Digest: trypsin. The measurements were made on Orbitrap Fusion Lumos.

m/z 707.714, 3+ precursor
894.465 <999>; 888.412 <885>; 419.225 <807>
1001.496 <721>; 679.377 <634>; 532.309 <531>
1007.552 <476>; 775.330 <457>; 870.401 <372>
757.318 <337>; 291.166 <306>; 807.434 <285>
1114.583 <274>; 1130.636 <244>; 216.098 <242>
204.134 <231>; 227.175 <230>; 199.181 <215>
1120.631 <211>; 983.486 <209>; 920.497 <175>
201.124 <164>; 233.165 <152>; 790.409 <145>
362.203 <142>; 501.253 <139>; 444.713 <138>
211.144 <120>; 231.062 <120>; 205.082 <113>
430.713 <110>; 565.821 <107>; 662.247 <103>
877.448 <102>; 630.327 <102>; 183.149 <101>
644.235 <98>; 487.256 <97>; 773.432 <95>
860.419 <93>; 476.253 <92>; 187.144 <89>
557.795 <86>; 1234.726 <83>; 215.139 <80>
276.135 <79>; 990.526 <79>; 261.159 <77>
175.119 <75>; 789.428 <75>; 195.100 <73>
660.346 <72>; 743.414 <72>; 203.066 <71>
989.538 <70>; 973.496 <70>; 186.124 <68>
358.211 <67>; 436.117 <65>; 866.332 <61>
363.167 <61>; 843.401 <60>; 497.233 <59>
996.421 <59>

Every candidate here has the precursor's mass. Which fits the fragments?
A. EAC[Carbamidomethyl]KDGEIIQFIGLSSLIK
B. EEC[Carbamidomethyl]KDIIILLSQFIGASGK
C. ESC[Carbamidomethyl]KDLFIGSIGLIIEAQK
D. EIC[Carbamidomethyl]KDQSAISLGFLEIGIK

EEC[Carbamidomethyl]KDIIILLSQFIGASGK (B).

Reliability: near certain
Peak annotations: 204.134 y2 +GK; 291.166 y3 +S; 362.203 y4 +A; 419.225 y5 +G; 532.309 y6 +I; 679.377 y7 +F; 807.434 y8 +Q; 894.465 y9 +S; 1007.552 y10 +L; 1120.631 y11 +L; 662.247 b5; 775.330 b6 +I; 888.412 b7 +I; 444.713 b7^2+; 1001.496 b8 +I; 501.253 b8^2+; 1114.583 b9 +L; 557.795 b9^2+; 186.124 y2-H2O; 789.428 y8-H2O; 790.409 y8-NH3; 877.448 y9-NH3; 989.538 y10-H2O; 990.526 y10-NH3; 644.235 b5-H2O; 757.318 b6-H2O; 870.401 b7-H2O; 983.486 b8-H2O; 860.419 a7; 973.496 a8; 199.181 int. II-CO; 201.124 int. LS; 216.098 int. SQ; 227.175 int. II; 233.165 int. FI-CO; 261.159 int. FI; 276.135 int. QF; 363.167 int. SQF; 476.253 int. LSQF